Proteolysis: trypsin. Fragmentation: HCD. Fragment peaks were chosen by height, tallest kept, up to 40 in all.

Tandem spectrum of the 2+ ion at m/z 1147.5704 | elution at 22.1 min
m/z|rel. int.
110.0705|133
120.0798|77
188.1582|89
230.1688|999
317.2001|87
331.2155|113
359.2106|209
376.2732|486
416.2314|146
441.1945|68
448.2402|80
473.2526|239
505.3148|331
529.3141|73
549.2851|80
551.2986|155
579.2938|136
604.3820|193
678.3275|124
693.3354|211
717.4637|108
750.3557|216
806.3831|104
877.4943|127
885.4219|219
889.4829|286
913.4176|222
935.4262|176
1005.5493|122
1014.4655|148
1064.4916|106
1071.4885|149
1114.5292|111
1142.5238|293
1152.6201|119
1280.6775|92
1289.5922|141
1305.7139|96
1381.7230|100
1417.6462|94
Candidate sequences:
* [+229.1629]-EGYNGYTGAFQC[+57.0215]LVEK[+229.1629], 0.99
Modifications: a TMT 6/10/11-plex tag on the N-terminus, carbamidomethylation on C12 and a TMT 6/10/11-plex tag on K16
Formula: C97[13C]8H158N22[15N]2O31S
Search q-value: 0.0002
Residues whose order the peaks leave open: none
Assignments:
120.0798	Imm-F
230.1688	intact tag
331.2155	a1+
359.2106	b1+
376.2732	y1+
416.2314	b2+
505.3148	y2+
551.2986	a3+
579.2938	b3+
604.3820	y3+
693.3354	b4+
717.4637	y4+
750.3557	b5+
877.4943	y5+
885.4219	a6+
913.4176	b6+
1005.5493	y6+
1014.4655	b7+
1071.4885	b8+
1114.5292	a9+
1142.5238	b9+
1152.6201	y7+
1280.6775	y9+
1289.5922	b10+
1381.7230	y10+
1417.6462	b11+